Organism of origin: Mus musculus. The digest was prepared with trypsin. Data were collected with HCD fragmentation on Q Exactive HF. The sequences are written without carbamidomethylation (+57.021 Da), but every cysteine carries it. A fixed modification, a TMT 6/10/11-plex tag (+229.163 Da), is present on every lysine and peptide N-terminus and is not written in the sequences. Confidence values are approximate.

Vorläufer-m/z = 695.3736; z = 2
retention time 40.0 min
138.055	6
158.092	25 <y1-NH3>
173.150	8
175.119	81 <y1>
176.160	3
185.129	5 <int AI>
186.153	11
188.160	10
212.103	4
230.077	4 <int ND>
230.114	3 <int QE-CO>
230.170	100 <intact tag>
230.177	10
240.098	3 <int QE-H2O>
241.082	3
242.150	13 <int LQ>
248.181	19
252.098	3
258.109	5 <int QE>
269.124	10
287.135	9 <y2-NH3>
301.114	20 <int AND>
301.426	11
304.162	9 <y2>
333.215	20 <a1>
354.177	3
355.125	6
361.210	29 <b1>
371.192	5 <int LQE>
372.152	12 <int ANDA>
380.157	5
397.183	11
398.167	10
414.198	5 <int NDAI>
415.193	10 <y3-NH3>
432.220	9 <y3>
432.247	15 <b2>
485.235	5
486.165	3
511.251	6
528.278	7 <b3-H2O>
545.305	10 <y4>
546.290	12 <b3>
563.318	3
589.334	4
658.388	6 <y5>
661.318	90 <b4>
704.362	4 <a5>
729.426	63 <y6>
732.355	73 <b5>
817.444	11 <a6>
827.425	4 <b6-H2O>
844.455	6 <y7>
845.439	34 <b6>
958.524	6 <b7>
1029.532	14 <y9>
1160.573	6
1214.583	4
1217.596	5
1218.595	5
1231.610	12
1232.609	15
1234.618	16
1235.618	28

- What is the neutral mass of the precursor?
  It comes to 1388.733 Da, via (m/z − 1.00728) × 2.

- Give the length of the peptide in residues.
  It contains 10 residues.

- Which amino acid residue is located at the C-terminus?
  R, that is, arginine.

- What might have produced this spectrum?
  MANDAILQER
How sure: near certain, 99%

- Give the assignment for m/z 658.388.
  m/z 658.388, ion y5, the last 5 residues (ILQER), charge 1+.

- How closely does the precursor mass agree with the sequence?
  Calculation gives m/z 695.3715, hence an error of +3.0 ppm.

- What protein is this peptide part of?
  Nuclear receptor coactivator 5 (Ncoa5, Q91W39), residues 316 to 325.

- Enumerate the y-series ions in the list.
  y1, y2, y3, y4, y5, y6, y7 and y9.